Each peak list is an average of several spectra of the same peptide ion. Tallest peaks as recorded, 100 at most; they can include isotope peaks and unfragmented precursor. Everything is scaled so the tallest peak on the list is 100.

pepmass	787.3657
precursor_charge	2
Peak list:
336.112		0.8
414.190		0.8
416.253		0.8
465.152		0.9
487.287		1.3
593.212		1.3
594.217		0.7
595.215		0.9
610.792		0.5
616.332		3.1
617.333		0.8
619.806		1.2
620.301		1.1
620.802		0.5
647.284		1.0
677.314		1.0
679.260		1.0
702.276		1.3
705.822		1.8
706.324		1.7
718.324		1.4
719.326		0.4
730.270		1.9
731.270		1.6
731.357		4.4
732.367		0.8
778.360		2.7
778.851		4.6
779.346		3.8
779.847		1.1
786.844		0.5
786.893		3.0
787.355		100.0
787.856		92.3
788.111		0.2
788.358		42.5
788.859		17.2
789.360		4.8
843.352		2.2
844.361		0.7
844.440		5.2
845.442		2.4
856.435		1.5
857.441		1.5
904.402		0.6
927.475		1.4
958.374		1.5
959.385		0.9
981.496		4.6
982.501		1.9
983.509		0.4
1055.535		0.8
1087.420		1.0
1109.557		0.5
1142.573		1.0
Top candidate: YGDEQHLDEALQR
Posterior probability: 0.99
Formula: C66H100N20O25; Monoisotopic mass: 1572.7168 Da; Matched intensity: 93%; Backbone bonds with an ion: 10 of 12; Order not shown by the fragments: L11-R13
Identified fragments: [(787.36, "prec++"), (787.86, "prec++ isotope"), (788.36, "prec++ 2nd isotope"), (788.86, "prec++ 3rd isotope"), (844.44, "y7"), (778.85, "prec-NH3++"), (981.50, "y8"), (731.36, "y6"), (779.35, "prec-NH3++ isotope"), (616.33, "y5"), (845.44, "y7 isotope"), (843.35, "b7"), (982.50, "y8 isotope"), (730.27, "b6"), (705.82, "y12++"), (706.32, "y12++ isotope"), (731.27, "b6 isotope"), (958.37, "b8"), (487.29, "y4"), (702.28, "a6"), (593.21, "b5"), (619.81, "y10++"), (779.85, "prec-NH3++ 2nd isotope"), (620.30, "y10++ isotope"), (677.31, "y11++"), (1087.42, "b9"), (465.15, "b4"), (959.39, "b8 isotope"), (617.33, "y5 isotope"), (732.37, "y6 isotope"), (416.25, "y3"), (336.11, "b3"), (844.36, "b7 isotope"), (594.22, "b5 isotope"), (610.79, "y10-H2O++"), (620.80, "y10++ 2nd isotope"), (1109.56, "y9"), (983.51, "y8 2nd isotope")]

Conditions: Sample organism: Zea mays. Fragmented by CID.